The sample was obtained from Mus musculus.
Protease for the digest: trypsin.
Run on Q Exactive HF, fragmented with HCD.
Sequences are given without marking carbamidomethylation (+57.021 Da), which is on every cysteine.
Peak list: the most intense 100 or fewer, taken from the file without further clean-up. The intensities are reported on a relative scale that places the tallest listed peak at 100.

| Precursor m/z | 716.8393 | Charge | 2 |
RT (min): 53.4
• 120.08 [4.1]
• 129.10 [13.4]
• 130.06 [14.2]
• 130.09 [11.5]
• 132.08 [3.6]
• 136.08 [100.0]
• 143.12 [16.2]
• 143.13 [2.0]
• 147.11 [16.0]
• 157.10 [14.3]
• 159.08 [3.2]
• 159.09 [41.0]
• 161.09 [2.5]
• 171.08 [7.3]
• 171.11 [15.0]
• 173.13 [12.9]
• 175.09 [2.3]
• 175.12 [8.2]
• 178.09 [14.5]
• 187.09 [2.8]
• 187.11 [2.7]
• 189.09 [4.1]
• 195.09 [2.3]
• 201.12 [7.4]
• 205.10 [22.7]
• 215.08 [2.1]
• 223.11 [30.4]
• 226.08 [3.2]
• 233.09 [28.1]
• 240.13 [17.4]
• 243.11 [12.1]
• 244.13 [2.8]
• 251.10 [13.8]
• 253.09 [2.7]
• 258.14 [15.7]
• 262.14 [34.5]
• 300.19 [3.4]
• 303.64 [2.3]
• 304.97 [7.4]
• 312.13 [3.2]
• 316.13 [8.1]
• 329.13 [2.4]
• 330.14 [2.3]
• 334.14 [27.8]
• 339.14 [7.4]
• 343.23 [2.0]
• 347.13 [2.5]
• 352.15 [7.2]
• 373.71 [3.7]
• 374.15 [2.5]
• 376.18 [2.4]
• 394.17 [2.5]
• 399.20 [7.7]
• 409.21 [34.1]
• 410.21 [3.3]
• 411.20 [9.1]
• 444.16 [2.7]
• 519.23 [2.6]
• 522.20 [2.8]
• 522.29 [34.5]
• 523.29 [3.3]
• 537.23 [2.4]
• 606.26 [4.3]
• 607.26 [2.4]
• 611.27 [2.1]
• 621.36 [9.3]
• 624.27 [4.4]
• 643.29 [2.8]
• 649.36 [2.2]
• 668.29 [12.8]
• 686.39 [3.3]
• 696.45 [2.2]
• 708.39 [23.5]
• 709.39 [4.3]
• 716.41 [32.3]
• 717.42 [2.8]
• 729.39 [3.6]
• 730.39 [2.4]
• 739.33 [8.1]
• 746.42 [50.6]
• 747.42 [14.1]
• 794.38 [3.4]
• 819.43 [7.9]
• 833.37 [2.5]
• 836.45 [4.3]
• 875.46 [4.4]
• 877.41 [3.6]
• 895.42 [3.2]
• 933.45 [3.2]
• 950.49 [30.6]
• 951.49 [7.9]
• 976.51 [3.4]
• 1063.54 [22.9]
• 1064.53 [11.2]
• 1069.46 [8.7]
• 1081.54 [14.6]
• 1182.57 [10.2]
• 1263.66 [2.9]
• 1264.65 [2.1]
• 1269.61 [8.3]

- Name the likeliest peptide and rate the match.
  YSTMNQSVLFDK
Match confidence: near certain, 99%

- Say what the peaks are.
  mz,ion
136.08,Y immonium
522.29,y4
262.14,y2
409.21,y3
950.49,y8
223.11,a2
233.09,b2-H2O
334.14,b3-H2O
708.39,y6
147.11,y1
1081.54,y9
251.10,b2
129.10,y1-H2O
243.11,int. NQ
130.09,y1-NH3
1182.57,y10
621.36,y5
1269.61,y11
819.43,y7-NH3
951.49,y8+i
171.08,int. ST-H2O
352.15,b3
836.45,y7
709.39,y6+i
189.09,int. ST
120.08,F immonium
300.19,int. SVL
523.29,y4+i
410.21,y3+i
312.13,int. NQS-H2O
933.45,y8-NH3
244.13,y2-H2O
187.11,int. SV
161.09,int. ST-CO
374.15,int. MNQ
376.18,int. LFD
330.14,int. NQS

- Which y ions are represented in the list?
  y1, y2, y3, y4, y5, y6, y7, y8, y9, y10 and y11.

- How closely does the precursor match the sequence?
  The m/z calculates to 716.8425, so the error is -4.4 ppm.

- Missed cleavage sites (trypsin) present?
  Zero missed sites.

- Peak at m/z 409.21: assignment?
  That peak, m/z 409.21, is y3: the last 3 residues (FDK), charge 1+.